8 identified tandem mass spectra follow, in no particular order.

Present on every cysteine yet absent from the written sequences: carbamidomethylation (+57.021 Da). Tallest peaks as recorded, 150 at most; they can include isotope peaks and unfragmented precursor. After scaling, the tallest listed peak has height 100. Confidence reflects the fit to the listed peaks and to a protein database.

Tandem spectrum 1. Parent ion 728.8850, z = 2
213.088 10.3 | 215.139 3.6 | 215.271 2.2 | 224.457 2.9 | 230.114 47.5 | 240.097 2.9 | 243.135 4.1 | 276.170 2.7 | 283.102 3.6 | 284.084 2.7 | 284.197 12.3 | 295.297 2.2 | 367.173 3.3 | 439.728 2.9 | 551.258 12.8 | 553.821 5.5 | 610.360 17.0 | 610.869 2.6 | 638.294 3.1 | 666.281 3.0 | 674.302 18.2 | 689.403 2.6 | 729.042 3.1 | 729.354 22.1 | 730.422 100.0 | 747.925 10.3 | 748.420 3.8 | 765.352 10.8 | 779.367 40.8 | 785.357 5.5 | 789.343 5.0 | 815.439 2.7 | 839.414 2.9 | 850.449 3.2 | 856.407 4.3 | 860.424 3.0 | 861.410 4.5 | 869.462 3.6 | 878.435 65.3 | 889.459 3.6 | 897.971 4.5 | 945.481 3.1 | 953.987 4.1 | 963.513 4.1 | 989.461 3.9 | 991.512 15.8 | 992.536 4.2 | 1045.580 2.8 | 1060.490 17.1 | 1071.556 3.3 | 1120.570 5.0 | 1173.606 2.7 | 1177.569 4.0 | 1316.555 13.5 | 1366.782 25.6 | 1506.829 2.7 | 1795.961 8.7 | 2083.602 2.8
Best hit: GLLLASLDPDADTR
How sure: 90%
Mods: none
Intensity explained: 10%
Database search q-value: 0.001
Ions assigned: y2 (276.17), y6 (674.30), y7 (789.34), y9 (989.46), y10 (1060.49), b3 (284.20)

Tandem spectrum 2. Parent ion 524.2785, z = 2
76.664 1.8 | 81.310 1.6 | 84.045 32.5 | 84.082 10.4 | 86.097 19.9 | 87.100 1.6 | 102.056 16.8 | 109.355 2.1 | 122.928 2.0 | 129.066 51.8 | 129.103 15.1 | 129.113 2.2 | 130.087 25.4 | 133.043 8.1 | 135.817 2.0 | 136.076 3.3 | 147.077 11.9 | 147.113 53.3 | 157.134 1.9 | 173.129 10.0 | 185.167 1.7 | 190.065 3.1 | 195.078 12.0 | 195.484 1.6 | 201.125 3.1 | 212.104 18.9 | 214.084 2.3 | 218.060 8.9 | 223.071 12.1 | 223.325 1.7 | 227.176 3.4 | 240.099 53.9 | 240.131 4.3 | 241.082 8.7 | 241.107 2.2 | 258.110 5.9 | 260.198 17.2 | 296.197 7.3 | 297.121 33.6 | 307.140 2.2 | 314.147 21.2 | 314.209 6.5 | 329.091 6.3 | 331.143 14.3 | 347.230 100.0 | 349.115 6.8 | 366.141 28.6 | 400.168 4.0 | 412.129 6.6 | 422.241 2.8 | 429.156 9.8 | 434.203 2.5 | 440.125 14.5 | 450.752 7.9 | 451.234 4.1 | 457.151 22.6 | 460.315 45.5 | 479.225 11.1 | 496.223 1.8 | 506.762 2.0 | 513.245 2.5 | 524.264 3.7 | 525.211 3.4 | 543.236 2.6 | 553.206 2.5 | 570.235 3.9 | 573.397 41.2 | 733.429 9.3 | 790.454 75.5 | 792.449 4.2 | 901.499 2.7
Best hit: EQGCLISIK
How sure: 99%
Mods: only the fixed ones
Intensity explained: 70%
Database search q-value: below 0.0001
Ions assigned: y1 (147.11), y2 (260.20), y3 (347.23), y4 (460.32), y5 (573.40), y6 (733.43), y7 (790.45), b2 (258.11), y1-H2O (129.10), y1-NH3 (130.09), y8-H2O^2 (450.75), b2-H2O (240.10), b2-NH3 (241.08), b3-H2O (297.12), b4-H2O (457.15), b5-H2O (570.24), a1 (102.06), IS-CO internal (173.13), GC-CO internal (190.07), IS internal (201.13), GC internal (218.06), LI internal (227.18), LIS-H2O internal (296.20), LIS internal (314.21), GCL internal (331.14), imm E-H2O (84.05), imm K-NH3 (84.08), imm L/I (86.10), imm C(cam) (133.04), imm L/I+i (87.10)

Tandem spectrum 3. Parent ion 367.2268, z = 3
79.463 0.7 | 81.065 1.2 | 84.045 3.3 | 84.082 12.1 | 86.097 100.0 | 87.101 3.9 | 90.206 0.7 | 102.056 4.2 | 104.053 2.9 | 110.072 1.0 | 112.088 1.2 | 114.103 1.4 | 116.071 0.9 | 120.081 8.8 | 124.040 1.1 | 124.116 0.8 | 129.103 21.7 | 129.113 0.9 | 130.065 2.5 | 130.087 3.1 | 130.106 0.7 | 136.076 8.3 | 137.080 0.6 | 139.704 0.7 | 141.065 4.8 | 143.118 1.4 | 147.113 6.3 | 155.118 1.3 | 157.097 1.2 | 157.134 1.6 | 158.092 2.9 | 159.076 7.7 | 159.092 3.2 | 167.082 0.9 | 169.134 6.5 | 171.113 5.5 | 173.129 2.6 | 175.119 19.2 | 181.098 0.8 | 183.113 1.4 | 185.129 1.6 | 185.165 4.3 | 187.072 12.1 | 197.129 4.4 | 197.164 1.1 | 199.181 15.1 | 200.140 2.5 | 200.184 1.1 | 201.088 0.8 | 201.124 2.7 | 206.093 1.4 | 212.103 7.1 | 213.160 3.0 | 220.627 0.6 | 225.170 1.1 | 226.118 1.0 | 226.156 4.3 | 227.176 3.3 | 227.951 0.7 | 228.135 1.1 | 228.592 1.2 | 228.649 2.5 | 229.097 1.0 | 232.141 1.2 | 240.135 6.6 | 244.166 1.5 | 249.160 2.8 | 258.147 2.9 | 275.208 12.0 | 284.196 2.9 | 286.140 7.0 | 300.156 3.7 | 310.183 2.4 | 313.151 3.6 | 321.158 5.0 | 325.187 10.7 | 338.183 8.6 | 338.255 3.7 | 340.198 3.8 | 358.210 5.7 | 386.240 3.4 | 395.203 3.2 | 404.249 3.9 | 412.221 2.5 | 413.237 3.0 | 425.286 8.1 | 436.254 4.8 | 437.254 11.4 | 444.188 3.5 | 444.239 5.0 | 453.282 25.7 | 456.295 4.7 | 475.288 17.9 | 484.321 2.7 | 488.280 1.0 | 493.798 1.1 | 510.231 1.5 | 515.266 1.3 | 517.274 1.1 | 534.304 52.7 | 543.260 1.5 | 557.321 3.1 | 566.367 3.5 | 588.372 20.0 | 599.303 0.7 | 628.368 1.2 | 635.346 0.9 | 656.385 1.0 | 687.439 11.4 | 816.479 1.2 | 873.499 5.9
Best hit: LLGEVLAEKK
How sure: 90%
Mods: none
Intensity explained: 45%
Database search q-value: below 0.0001
Ions assigned: y1 (147.11), y2 (275.21), y3 (404.25), y4 (475.29), y5 (588.37), y6 (687.44), y7 (816.48), y8 (873.50), y8^2 (437.25), y9^2 (493.80), b2 (227.18), b3 (284.20), b4 (413.24), y1-H2O (129.10), y1-NH3 (130.09), y3-H2O (386.24), a2 (199.18), GEV internal (286.14), LGE internal (300.16), imm E-H2O (84.05), imm K-NH3 (84.08), imm L/I (86.10), imm E (102.06), imm L/I+i (87.10), a2+i (200.18)

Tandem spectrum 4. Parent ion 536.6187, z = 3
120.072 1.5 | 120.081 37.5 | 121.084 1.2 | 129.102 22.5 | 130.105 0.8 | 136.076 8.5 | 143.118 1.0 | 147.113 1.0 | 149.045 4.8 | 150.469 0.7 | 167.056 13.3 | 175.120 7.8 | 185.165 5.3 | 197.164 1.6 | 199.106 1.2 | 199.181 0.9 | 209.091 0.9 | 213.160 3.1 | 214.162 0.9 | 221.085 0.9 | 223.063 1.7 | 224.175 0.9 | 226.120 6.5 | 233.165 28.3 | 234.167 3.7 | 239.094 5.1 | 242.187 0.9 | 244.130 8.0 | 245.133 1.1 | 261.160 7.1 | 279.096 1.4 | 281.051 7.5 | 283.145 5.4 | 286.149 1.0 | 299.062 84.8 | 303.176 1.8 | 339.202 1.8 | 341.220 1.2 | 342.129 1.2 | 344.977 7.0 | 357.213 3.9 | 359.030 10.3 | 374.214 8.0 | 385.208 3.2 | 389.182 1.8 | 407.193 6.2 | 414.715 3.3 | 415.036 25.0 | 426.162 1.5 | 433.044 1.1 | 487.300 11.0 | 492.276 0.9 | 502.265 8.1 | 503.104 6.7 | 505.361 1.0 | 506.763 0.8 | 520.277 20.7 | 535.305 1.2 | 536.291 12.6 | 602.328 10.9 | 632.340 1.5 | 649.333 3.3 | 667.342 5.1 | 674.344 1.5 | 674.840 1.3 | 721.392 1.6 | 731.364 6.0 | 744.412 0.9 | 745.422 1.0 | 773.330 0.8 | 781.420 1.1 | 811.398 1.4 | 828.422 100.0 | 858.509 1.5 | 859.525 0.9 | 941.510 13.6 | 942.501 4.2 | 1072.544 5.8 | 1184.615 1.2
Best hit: LFYDKLPEDIAQR
How sure: 99%
Mods: none
Intensity explained: 53%
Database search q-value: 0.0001
Ions assigned: y1 (175.12), y2 (303.18), y3 (374.21), y4 (487.30), y5 (602.33), y6 (731.36), y7 (828.42), y7^2 (414.72), y8 (941.51), y10 (1184.62), y11^2 (674.34), b2 (261.16), b5 (667.34), y2-NH3 (286.15), y7-NH3 (811.40), b5-H2O (649.33), a2 (233.17), KL internal (242.19), DK internal (244.13), YD internal (279.10), PED internal (342.13), DKL internal (357.21), YDK internal (407.19), FYD internal (426.16), YDKL internal (520.28), imm F (120.08), imm Y (136.08), imm F+i (121.08), a2+i (234.17), DK internal+i (245.13), y11^2+i (674.84)

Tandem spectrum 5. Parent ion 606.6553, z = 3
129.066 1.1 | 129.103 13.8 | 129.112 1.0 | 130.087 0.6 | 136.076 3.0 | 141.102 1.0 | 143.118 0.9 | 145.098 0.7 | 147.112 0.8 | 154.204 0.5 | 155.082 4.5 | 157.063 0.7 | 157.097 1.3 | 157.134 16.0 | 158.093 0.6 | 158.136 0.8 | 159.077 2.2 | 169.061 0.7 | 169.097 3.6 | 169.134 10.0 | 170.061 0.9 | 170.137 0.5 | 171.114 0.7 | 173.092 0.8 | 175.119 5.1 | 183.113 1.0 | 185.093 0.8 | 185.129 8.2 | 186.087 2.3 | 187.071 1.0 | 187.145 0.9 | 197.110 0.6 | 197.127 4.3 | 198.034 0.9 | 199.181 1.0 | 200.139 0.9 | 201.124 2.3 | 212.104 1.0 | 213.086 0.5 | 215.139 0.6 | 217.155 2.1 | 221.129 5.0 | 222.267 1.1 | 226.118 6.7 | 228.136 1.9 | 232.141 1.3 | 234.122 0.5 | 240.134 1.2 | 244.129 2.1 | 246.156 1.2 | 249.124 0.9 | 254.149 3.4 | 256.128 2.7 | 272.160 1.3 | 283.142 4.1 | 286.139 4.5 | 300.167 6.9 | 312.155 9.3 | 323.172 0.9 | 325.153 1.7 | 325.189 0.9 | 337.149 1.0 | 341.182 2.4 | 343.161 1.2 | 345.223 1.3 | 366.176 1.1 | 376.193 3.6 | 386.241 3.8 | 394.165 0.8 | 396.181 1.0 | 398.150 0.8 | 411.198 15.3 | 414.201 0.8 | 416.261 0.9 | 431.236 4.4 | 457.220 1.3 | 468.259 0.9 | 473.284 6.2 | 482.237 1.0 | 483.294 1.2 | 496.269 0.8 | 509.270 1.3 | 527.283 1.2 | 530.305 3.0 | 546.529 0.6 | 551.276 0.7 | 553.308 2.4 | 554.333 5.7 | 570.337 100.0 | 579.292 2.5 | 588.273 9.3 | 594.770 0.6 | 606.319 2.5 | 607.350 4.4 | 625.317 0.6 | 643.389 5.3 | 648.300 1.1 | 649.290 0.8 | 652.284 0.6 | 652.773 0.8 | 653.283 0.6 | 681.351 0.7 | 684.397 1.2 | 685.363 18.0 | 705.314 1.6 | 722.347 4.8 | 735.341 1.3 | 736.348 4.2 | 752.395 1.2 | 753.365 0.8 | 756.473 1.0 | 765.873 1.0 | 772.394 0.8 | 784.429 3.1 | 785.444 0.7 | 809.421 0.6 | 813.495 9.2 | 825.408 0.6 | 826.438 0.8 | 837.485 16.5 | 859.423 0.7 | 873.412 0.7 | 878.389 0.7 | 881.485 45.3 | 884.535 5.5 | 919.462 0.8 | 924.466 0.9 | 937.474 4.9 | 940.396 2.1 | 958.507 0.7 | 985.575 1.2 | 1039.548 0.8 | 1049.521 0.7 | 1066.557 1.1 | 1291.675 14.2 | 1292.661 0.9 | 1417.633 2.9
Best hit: AISSPAPGAGQPVDPGAVAR
How sure: 99%
Mods: none
Intensity explained: 64%
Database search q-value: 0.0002
Ions assigned: y1 (175.12), y2 (246.16), y3 (345.22), y4 (416.26), y5 (473.28), y6 (570.34), y7 (685.36), y8 (784.43), y9 (881.49), y11 (1066.56), y14 (1291.68), b2 (185.13), b3 (272.16), b6 (527.28), b8 (681.35), b9 (752.40), b10 (809.42), b11 (937.47), y1-NH3 (158.09), y6-NH3 (553.31), y10-H2O^2 (496.27), b3-H2O (254.15), b4-H2O (341.18), b6-H2O (509.27), b11-H2O (919.46), a2 (157.13), GA internal (129.07), PA-CO internal (141.10), AV-CO internal (143.12), PG internal (155.08), SP-CO internal (157.10), PA internal (169.10), PV-CO internal (169.13), AV internal (171.11), IS-H2O internal (183.11), SP internal (185.09), GQ internal (186.09), PV internal (197.13), IS internal (201.12), DP internal (213.09), QP internal (226.12), GAV internal (228.14), SPA internal (256.13), GQP internal (283.14), PVD internal (312.16), PAPG internal (323.17), QPV internal (325.19), SSPA internal (343.16), PGAGQ internal (411.20), imm R (129.11), a2+i (158.14), PV-CO internal+i (170.14)

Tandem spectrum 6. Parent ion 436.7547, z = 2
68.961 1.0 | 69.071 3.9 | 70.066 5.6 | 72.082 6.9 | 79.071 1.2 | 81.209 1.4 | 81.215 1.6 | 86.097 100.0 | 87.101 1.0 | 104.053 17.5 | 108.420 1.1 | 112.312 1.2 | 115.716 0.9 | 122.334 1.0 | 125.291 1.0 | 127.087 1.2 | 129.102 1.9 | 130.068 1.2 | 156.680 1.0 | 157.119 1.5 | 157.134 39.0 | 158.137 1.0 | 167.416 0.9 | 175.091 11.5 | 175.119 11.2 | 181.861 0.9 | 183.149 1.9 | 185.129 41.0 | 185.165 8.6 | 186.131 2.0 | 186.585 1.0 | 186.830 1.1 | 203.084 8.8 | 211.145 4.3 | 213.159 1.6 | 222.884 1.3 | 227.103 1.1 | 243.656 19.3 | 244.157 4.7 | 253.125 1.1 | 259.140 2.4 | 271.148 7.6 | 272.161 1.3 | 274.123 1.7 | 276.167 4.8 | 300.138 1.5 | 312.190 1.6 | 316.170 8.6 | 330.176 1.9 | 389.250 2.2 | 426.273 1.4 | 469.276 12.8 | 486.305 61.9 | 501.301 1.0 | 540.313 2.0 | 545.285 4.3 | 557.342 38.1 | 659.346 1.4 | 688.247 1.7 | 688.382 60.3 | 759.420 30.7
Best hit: IAMAPLTR
How sure: 99%
Mods: none
Intensity explained: 88%
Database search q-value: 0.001
Ions assigned: y1 (175.12), y2 (276.17), y3 (389.25), y4 (486.31), y4^2 (243.66), y5 (557.34), y6 (688.38), y7 (759.42), b2 (185.13), b3 (316.17), y2-NH3 (259.14), y4-NH3 (469.28), y5-NH3 (540.31), a2 (157.13), AM-CO internal (175.09), PL-CO internal (183.15), AM internal (203.08), PL internal (211.15), AMA internal (274.12), MAP internal (300.14), PLT internal (312.19), imm P (70.07), imm L/I (86.10), imm M (104.05), imm L/I+i (87.10), a2+i (158.14), b2+i (186.13), y4^2+i (244.16)

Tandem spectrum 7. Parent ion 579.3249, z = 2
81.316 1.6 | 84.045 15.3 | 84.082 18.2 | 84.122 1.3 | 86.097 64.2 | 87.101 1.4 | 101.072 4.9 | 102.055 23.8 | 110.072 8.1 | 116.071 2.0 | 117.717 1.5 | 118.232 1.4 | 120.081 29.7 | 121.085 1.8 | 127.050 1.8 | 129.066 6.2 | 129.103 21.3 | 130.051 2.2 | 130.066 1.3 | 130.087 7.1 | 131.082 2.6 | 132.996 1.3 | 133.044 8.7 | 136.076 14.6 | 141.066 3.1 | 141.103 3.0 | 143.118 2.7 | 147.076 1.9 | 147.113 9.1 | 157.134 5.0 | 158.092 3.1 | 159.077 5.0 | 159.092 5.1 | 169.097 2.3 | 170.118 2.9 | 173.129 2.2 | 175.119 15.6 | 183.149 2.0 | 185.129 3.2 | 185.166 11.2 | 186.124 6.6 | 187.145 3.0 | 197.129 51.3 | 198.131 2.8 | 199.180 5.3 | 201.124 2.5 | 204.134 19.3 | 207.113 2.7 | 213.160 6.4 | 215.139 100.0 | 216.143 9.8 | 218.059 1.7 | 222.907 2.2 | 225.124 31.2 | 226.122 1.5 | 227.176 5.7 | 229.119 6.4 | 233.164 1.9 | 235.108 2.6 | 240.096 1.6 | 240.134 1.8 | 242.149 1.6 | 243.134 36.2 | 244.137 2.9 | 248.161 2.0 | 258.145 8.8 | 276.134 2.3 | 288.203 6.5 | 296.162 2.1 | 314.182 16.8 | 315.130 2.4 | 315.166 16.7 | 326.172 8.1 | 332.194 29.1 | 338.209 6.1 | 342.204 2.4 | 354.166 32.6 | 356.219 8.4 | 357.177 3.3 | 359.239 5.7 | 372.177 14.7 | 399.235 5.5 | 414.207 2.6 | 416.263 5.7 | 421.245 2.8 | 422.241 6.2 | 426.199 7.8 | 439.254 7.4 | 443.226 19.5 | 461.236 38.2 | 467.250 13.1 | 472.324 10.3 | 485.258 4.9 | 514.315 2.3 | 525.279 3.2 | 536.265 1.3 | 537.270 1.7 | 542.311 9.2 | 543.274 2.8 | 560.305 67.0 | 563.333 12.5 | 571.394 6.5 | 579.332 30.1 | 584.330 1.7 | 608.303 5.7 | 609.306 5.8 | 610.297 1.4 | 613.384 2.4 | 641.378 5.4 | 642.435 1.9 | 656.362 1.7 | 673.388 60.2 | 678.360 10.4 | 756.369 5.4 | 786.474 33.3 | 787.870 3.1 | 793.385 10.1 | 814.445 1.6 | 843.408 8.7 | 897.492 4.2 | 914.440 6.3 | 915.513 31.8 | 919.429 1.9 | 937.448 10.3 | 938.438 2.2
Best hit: ELELLVEQGK
How sure: 99%
Mods: none
Intensity explained: 64%
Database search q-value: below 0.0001
Ions assigned: y1 (147.11), y2 (204.13), y3 (332.19), y4 (461.24), y5 (560.31), y6 (673.39), y7 (786.47), y8 (915.51), b2 (243.13), b3 (372.18), b4 (485.26), y1-H2O (129.10), y1-NH3 (130.09), y2-H2O (186.12), y3-H2O (314.18), y3-NH3 (315.17), y4-H2O (443.23), y5-NH3 (543.27), y6-NH3 (656.36), b2-H2O (225.12), b3-H2O (354.17), b4-H2O (467.25), a1 (102.06), a2 (215.14), LV-CO internal (185.17), LL-CO internal (199.18), VE-CO internal (201.12), LV internal (213.16), LL internal (227.18), VE internal (229.12), EQG internal (315.13), LEL-H2O internal (338.21), LVE internal (342.20), LEL internal (356.22), VEQ internal (357.18), imm E-H2O (84.05), imm K-NH3 (84.08), imm L/I (86.10), imm Q (101.07), imm L/I+i (87.10), a2+i (216.14), b2+i (244.14)

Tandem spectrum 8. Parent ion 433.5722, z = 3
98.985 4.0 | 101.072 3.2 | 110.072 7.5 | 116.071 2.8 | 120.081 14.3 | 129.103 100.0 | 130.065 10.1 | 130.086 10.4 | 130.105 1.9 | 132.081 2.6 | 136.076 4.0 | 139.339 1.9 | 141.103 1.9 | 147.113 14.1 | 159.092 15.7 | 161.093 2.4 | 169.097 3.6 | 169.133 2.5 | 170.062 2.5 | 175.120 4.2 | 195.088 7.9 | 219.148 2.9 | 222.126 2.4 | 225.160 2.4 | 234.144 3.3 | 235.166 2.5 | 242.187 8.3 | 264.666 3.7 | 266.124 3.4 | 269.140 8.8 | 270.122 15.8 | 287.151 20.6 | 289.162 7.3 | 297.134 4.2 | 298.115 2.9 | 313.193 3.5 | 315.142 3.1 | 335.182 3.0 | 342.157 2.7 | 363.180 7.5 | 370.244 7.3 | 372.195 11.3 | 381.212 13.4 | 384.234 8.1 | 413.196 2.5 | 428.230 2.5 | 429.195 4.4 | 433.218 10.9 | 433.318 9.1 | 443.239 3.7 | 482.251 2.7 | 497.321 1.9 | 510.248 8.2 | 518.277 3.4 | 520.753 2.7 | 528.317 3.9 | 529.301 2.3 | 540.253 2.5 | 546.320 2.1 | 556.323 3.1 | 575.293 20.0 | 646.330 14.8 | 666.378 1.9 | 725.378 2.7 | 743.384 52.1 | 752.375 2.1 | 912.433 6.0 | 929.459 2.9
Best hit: LKQWPAGHFSK
How sure: 99%
Mods: none
Intensity explained: 72%
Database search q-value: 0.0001
Ions assigned: y1 (147.11), y2 (234.14), y3 (381.21), y4 (518.28), y5 (575.29), y6 (646.33), y7 (743.38), y7^2 (372.20), y8 (929.46), b2 (242.19), b3 (370.24), b4 (556.32), y1-H2O (129.10), y1-NH3 (130.09), y7-H2O (725.38), y8-NH3 (912.43), y9-NH3^2 (520.75), b2-NH3 (225.16), PA-CO internal (141.10), PA internal (169.10), GH internal (195.09), AGH internal (266.12), QW-CO internal (287.15), QW internal (315.14), GHF internal (342.16), PAGH internal (363.18), AGHF internal (413.20), KQW internal (443.24), PAGHF internal (510.25), imm Q (101.07), imm H (110.07), imm F (120.08), imm W (159.09), y1-H2O+i (130.11)

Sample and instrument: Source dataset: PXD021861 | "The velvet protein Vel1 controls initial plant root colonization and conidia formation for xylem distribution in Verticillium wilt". The sample analysed here came from Verticillium dahliae JR2. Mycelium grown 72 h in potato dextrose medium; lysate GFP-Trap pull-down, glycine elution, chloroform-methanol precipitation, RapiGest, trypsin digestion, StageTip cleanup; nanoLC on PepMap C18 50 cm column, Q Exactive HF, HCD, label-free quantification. Digestion protease: trypsin. Spectra were acquired on Q Exactive HF. Multiply charged fragments may be listed at their singly charged m/z, since the data were charge-deconvoluted.